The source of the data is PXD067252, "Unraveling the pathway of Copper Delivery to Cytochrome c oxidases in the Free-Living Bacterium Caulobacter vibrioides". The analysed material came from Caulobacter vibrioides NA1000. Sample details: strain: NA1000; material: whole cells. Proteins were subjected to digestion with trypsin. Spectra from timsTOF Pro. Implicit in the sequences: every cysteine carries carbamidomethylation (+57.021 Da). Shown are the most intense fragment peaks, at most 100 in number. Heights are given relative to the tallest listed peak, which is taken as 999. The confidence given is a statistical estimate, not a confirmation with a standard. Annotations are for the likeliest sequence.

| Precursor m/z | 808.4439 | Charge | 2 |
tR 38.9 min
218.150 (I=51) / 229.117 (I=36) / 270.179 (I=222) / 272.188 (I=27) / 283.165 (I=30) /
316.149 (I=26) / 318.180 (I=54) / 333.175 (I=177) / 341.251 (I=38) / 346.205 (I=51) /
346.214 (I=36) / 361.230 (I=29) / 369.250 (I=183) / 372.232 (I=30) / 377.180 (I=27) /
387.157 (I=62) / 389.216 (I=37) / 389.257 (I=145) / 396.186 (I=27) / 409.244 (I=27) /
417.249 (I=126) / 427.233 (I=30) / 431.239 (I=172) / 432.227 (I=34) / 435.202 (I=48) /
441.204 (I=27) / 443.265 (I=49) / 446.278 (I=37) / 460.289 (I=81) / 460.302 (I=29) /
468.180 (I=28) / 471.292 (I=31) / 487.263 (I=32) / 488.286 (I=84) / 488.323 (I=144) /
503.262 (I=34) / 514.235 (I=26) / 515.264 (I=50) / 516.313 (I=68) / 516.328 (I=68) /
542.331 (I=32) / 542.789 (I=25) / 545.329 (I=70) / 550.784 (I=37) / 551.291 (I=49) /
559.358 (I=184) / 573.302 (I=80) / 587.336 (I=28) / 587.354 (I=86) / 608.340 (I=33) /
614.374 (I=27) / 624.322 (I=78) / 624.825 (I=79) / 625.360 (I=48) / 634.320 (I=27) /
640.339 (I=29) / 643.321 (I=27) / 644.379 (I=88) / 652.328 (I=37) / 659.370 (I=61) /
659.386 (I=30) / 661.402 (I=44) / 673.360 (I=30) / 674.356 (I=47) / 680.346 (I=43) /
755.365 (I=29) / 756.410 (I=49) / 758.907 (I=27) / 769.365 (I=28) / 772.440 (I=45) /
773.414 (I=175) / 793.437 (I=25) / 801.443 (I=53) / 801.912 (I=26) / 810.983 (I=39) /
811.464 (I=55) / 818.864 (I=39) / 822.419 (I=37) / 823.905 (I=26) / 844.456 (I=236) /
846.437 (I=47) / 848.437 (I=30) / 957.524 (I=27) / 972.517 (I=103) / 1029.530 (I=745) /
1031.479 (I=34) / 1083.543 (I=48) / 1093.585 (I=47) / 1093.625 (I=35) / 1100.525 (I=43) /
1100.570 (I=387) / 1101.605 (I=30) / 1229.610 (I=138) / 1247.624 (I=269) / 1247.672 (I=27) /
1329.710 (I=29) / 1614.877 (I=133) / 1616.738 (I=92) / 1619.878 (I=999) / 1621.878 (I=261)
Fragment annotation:
218.150	y2
333.175	y3
545.329	y5
659.370	y6
773.414	y7
844.456	y8
972.517	y9
1029.530	y10
515.264	y10^2+
1100.570	y11
550.784	y11^2+
1247.624	y12
624.322	y12^2+
270.179	b3
369.250	b4
516.313	b5
587.354	b6
644.379	b7
772.440	b8
957.524	b10
316.149	y3-17
1083.543	y11-17
1229.610	y12-18
488.323	a5
559.358	a6
318.180	internal VFA
346.214	internal VVF
417.249	internal VVFA
624.825	y12^2+ iso1
Possible sequences: {"GLVVFAGQANNLVDAK": "99%"}
Modified residues: none | Chemical formula: C72H118N20O22 | Calculated monoisotopic mass: 1614.8730 Da | Matched intensity: 48% | Cleavages seen: 11 of 15 | Species: Caulobacter vibrioides | Neutral mass: 1614.873 Da | Order taken from the database: G1-V3, L12-V13, A15-K16